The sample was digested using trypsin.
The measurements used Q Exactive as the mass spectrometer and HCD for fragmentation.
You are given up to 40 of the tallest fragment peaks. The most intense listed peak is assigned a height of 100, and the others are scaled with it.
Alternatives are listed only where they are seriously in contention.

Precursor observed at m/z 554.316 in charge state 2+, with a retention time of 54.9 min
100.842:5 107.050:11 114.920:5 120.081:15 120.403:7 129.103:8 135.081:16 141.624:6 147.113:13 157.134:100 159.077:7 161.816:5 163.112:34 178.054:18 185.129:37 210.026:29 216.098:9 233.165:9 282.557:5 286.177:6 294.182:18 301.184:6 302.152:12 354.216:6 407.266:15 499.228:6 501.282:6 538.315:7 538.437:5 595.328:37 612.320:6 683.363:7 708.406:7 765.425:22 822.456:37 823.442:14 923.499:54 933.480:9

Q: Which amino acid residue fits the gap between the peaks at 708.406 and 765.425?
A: Spacing 57.019 -> glycine (G), residue mass 57.021.

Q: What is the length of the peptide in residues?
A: The peptide has 11 residues.

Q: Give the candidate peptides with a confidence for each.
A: ALTGGIGMLFK, high

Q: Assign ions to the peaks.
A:
- 157.134: a2
- 923.499: y9
- 185.129: b2
- 822.456: y8
- 595.328: y5
- 765.425: y7
- 294.182: y2
- 120.081: imm F
- 407.266: y3
- 147.113: y1
- 302.152: int. IGM
- 216.098: int. TGG
- 129.103: y1-H2O
- 159.077: int. TG
- 708.406: y6
- 286.177: b3

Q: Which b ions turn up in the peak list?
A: b2 and b3.

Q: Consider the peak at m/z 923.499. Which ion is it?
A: Ion: y9. m/z: 923.499. Corresponds to the last 9 residues (TGGIGMLFK), charge 1+.

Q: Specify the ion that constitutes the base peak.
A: That peak, m/z 157.134, is a2: the first 2 residues (AL), charge 1+, minus CO.